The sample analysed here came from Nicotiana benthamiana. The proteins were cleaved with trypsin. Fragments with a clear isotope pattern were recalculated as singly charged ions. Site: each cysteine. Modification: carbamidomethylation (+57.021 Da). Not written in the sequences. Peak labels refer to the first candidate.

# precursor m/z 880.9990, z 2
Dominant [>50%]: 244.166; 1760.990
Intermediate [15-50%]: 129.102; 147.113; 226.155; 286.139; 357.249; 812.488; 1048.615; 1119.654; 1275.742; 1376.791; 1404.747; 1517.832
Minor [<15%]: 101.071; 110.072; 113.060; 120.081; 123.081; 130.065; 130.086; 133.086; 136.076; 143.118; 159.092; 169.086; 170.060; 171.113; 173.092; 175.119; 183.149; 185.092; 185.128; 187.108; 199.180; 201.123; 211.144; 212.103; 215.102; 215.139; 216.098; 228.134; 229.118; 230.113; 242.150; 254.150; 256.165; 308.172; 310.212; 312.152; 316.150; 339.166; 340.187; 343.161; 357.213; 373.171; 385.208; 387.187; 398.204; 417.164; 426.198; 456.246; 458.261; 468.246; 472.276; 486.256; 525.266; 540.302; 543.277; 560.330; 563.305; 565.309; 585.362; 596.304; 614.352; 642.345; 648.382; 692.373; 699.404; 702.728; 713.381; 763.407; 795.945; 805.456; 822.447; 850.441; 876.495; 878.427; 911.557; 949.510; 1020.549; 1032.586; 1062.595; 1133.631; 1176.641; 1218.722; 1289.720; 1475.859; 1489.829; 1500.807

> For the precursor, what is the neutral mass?
Result 1759.983 Da; calc: (m/z − 1.00728) × 2.

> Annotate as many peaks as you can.
Imm-H at 110.072 | y1-H2O at 129.102 | y1-NH3 at 130.086 | a2 at 143.118 | y1 at 147.113 | b2 at 171.113 | int. LP-CO at 183.149 | int. DV-CO at 187.108 | int. VT at 201.123 | int. LP at 211.144 | int. DV at 215.102 | y2-H2O at 226.155 | int. IN at 228.134 | int. LD at 229.118 | y2 at 244.166 | b3 at 286.139 | int. VAH at 308.172 | int. DVT at 316.150 | int. NLD at 343.161 | a4 at 357.213 | y3 at 357.249 | int. DVTG at 373.171 | b4 at 385.208 | int. INLD at 456.246 | a5 at 458.261 | b5-H2O at 468.246 | y4 at 472.276 | b5 at 486.256 | b6-H2O at 525.266 | b6 at 543.277 | y10^2+ at 560.330 | y5 at 585.362 | a7 at 614.352 | b7 at 642.345 | y6 at 699.404 | b8 at 713.381 | y15^2+ at 795.945 | y7 at 812.488 | a9 at 822.447 | b9 at 850.441 | y8 at 911.557 | b10 at 949.510 | y9 at 1048.615 | b11 at 1062.595 | y10 at 1119.654 | b12 at 1176.641 | y11 at 1218.722 | y12 at 1275.742 | b13 at 1289.720 | y13 at 1376.791 | b14 at 1404.747 | y14 at 1475.859 | a15 at 1489.829 | b15-NH3 at 1500.807 | b15 at 1517.832 | prec at 1760.990

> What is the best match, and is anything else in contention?
GLDVTGVAHVINLDLPK - 99%

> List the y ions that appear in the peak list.
y1, y2, y3, y4, y5, y6, y7, y8, y9, y10, y11, y12, y13, y14 and y15.

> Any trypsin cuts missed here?
There are none.